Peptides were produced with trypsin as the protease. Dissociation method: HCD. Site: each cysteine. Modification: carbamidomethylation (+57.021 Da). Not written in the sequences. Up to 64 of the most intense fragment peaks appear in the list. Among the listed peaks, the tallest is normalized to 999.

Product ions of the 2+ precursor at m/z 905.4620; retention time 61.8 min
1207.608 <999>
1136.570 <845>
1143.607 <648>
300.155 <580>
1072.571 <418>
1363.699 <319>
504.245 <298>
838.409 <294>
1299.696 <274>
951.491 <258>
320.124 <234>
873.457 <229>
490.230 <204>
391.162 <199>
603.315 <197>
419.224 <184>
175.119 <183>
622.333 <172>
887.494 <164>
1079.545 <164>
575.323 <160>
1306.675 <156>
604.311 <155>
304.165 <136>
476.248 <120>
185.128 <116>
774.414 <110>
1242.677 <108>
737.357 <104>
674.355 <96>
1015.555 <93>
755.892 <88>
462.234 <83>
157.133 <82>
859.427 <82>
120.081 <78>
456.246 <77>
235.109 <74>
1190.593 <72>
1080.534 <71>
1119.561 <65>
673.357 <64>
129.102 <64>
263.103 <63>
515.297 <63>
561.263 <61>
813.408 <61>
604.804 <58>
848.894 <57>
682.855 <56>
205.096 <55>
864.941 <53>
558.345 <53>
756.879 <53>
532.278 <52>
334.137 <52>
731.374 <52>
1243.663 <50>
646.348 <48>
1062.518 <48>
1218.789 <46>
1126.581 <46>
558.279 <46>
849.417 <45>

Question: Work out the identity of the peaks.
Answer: y1 = 175.12, y5 = 622.33, y6 = 737.36, y7 = 838.41, y8 = 951.49, y8++ = 476.25, y9 = 1079.55, y10 = 1136.57, y11 = 1207.61, y11++ = 604.31, y12 = 1306.68, y13 = 1363.70, y14++ = 755.89, y15++ = 813.41, b2 = 185.13, b3 = 300.16, b5 = 504.25, b6 = 603.32, b7 = 674.36, b8 = 731.37, b9 = 859.43, y6-CH4SO = 673.36, y7-CH4SO = 774.41, y8-CH4SO = 887.49, y9-CH4SO = 1015.56, y9-NH3 = 1062.52, y10-CH4SO = 1072.57, y11-CH4SO = 1143.61, y11-NH3 = 1190.59, y12-CH4SO = 1242.68, y13-CH4SO = 1299.70, a2 = 157.13, precursor-CH4SO++ = 873.46, internal FG = 205.10, internal DF-CO = 235.11, internal DF = 263.10, internal FGV = 304.17, internal DFG = 320.12, internal ADF = 334.14, internal ADFG = 391.16, F immonium = 120.08

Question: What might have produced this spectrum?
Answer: LADFGVAGQLTDTM(ox)AKR (very high, 99%)

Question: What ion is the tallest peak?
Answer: The peak at m/z 1207.608 belongs to y11, i.e. the last 11 residues (AGQLTDTMAKR), charge 1+.